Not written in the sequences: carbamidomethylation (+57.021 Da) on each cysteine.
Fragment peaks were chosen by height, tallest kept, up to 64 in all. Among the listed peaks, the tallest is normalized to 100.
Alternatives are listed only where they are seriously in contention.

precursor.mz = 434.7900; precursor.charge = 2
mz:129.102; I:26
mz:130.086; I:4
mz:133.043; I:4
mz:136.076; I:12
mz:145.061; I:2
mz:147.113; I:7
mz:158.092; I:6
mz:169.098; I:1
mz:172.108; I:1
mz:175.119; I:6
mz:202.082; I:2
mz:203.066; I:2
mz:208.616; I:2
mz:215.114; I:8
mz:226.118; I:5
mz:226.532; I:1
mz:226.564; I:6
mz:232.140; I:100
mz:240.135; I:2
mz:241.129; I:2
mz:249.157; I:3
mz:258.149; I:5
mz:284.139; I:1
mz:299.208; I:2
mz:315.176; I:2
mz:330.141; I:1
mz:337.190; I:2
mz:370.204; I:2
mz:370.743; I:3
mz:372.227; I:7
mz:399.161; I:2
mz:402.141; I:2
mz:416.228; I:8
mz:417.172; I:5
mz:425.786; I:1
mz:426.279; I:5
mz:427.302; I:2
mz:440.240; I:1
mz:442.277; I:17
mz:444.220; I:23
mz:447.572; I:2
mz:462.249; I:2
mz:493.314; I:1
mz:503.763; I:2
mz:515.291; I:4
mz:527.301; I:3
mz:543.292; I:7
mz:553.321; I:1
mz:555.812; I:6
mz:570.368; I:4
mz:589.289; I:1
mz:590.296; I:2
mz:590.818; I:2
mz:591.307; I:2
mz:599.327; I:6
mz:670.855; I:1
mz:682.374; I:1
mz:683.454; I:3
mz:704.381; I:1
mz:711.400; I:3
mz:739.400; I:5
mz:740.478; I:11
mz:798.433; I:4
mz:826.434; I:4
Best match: KGLKPLGR
Estimated confidence: 99%
Next best: nothing close
Mods: none
Monoisotopic mass: 867.5654 Da
Error: +0.0 ppm
Cleavages seen: 6 of 7
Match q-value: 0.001
Protein's organism: Fervidobacterium pennivorans
What each peak is:
y2+	232.140
y4+	442.277
y7+	740.478
y2-NH3+	215.114
y1+	175.119
y1-NH3+	158.092
prec-NH3++	426.279
y5+	570.368
y7++	370.743
y6+	683.454
b3+	299.208
b4+	427.302
prec-H2O++	425.786
b2-NH3+	169.098

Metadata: Sample from Fervidobacterium pennivorans DSM 9078. The sample: strain: DSM 9078; genome: CP003260. The proteins underwent trypsin digestion. Instrument: Orbitrap Exploris 480.